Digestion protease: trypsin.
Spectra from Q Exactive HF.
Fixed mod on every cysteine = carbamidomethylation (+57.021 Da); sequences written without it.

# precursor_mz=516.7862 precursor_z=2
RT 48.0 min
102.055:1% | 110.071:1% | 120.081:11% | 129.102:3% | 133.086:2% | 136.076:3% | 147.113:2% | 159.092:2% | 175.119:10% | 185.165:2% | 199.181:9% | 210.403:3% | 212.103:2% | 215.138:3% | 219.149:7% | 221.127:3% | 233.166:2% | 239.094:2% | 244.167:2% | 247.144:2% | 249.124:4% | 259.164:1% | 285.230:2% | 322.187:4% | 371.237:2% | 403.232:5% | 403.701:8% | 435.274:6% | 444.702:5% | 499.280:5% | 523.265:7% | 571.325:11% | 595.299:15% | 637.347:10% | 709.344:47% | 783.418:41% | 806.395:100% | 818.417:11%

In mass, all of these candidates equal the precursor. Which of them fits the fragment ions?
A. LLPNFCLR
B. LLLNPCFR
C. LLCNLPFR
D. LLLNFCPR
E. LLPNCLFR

Final answer: E, LLPNCLFR. The b and y ion matches total 5 for A, 4 for B, 4 for C, 3 for D and 7 for E.

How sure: 0.99
Labelled peaks: 806.395 (y6) | 709.344 (y5) | 595.299 (y4) | 120.081 (Imm-F) | 175.119 (y1) | 199.181 (a2) | 403.701 (y6^2) | 435.274 (y3) | 322.187 (y2) | 212.103 (PN internal)